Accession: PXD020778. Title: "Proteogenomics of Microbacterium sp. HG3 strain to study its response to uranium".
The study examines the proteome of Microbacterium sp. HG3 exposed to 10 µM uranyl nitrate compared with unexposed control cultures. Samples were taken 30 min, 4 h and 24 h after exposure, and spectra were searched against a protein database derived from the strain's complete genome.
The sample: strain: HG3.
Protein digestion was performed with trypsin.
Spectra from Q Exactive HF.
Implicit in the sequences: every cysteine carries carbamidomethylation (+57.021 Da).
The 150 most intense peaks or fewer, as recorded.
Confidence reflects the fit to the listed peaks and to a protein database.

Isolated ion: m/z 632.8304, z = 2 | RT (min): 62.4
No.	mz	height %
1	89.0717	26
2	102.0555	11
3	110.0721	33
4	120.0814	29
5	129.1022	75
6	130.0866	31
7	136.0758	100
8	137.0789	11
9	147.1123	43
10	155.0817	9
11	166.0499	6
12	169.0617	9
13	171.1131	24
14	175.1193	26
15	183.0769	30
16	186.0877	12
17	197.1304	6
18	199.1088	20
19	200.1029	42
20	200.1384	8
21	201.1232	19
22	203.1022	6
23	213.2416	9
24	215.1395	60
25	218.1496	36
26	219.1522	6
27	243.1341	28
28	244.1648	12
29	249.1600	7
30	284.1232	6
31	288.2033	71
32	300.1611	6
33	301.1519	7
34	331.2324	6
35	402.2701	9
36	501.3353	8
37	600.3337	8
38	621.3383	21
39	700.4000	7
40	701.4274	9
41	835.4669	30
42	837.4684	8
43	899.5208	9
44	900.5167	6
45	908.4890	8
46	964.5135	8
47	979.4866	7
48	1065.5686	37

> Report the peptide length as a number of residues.
The peptide is 11 residues long.

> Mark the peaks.
| m/z | ion |
|---|---|
| 175.12 | y1+ +R |
| 288.20 | y2+ +I |
| 621.34 | y5+ +FAD |
| 835.47 | y7+ +TL |
| 964.51 | y8+ +E |
| 1065.57 | y9+ +T |
| 200.10 | b2+ +AQ |
| 301.15 | b3+ +T |
| 183.08 | b2-NH3+ |
| 284.12 | b3-NH3+ |
| 102.06 | immonium E |
| 120.08 | immonium F |

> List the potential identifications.
AQTETLFADIR
How sure: 99%

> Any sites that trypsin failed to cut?
Zero missed sites.